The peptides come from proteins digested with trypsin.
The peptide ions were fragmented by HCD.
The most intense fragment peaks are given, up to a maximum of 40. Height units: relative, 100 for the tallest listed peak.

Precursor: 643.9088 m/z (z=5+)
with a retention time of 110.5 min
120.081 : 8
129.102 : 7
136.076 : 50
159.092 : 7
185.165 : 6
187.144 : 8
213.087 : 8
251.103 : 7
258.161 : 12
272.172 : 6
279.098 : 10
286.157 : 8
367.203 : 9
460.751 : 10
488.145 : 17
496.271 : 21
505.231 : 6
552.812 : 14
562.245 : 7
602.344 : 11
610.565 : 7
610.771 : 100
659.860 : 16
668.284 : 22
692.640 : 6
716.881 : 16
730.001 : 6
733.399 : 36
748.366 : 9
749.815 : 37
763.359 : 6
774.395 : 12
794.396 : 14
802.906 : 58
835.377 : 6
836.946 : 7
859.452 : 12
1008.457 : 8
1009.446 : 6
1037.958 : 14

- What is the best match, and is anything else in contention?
  TLVRPSEHALVDNDGLYDPDC(cam)DPEGRFK
Conf.: 99%

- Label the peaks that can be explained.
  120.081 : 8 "immonium F"
129.102 : 7 "y(1)-H2O"
136.076 : 50 "immonium Y"
159.092 : 7 "n/a"
185.165 : 6 "n/a"
187.144 : 8 "a(2)"
213.087 : 8 "int. DP"
251.103 : 7 "int. YD-CO"
258.161 : 12 "n/a"
272.172 : 6 "n/a"
279.098 : 10 "int. YD"
286.157 : 8 "n/a"
367.203 : 9 "y(6)++"
460.751 : 10 "b(8)++"
488.145 : 17 "int. DPDC(cam)"
496.271 : 21 "b(9)++"
505.231 : 6 "n/a"
552.812 : 14 "b(10)++"
562.245 : 7 "y(9)++"
602.344 : 11 "b(11)++"
610.565 : 7 "n/a"
610.771 : 100 "y(10)++"
659.860 : 16 "b(12)++"
668.284 : 22 "y(11)++"
692.640 : 6 "n/a"
716.881 : 16 "b(13)++"
730.001 : 6 "n/a"
733.399 : 36 "y(6)"
748.366 : 9 "n/a"
749.815 : 37 "y(12)++"
763.359 : 6 "n/a"
774.395 : 12 "b(14)++"
794.396 : 14 "b(15)-NH3++"
802.906 : 58 "b(15)++"
835.377 : 6 "n/a"
836.946 : 7 "n/a"
859.452 : 12 "b(16)++"
1008.457 : 8 "y(8)"
1009.446 : 6 "n/a"
1037.958 : 14 "n/a"

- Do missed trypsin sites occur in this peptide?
  missed=1; after R26.